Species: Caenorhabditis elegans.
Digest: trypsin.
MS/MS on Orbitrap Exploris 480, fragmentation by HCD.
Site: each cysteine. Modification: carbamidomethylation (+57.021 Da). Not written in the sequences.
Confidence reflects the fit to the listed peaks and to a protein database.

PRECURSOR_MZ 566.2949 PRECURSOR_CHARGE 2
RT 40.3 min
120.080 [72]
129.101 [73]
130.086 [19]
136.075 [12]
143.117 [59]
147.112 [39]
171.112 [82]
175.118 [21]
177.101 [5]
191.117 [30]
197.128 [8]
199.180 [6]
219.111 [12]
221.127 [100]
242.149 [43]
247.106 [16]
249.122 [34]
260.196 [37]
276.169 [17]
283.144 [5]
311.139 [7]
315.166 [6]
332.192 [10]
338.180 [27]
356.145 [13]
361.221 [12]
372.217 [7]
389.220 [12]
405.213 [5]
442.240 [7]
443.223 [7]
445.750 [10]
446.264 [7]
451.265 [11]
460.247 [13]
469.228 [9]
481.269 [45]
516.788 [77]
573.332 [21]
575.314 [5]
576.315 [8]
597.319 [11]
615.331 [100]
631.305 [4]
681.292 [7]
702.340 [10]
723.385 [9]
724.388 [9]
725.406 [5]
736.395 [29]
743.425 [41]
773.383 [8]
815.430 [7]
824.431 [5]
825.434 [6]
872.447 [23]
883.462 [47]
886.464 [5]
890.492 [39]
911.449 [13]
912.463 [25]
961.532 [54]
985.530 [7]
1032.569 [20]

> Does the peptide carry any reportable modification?
No, nothing to report.

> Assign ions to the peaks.
120.080 imm F
129.101 y1-H2O
130.086 y1-NH3
136.075 imm Y
147.112 y1
221.127 a2
249.122 b2
315.166 y3-NH3
332.192 y3
405.213 int(YLQ)
442.240 y7^2+
443.223 y4-NH3
460.247 y4
573.332 y5
736.395 y6
883.462 y7

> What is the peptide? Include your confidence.
TFFYLQQGK - 0.99

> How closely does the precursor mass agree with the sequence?
The m/z calculates to 566.2953, so the error is -0.7 ppm.